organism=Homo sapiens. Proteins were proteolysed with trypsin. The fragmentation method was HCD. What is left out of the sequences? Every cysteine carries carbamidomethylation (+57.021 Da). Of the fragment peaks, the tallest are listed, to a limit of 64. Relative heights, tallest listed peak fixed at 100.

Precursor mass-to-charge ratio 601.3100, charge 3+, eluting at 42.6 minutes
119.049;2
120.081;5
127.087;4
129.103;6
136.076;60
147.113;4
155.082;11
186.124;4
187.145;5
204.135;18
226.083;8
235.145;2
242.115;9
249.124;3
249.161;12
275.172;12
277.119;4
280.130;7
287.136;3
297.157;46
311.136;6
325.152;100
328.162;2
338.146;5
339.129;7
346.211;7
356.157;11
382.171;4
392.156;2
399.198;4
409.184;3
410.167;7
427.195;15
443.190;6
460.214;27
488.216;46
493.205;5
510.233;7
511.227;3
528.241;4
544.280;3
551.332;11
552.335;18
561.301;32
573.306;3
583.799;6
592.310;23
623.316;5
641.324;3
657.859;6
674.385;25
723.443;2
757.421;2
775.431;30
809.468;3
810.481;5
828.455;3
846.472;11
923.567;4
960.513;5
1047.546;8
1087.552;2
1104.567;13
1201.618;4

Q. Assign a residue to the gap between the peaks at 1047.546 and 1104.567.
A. The difference is 57.021, which corresponds to glycine (G), residue mass 57.021.

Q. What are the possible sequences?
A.
* [Gln->pyro-Glu]-QNVYIPGSNATLTNAAGK | near certain

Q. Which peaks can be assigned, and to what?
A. 127.087 = int PG-CO, 129.103 = y1-H2O, 136.076 = Y immonium, 147.113 = y1, 155.082 = int PG, 186.124 = y2-H2O, 204.135 = y2, 226.083 = b2, 242.115 = int PGS, 275.172 = y3, 287.136 = int NAT, 297.157 = a3, 325.152 = b3, 346.211 = y4, 356.157 = int PGSN, 427.195 = int PGSNA, 488.216 = b4, 528.241 = int PGSNAT, 544.280 = y6-NH3, 561.301 = y6, 592.310 = y13-H2O++, 657.859 = y14++, 674.385 = y7, 757.421 = y8-H2O, 775.431 = y8, 828.455 = y9-H2O, 846.472 = y9, 960.513 = y10, 1047.546 = y11, 1087.552 = y12-NH3, 1104.567 = y12, 1201.618 = y13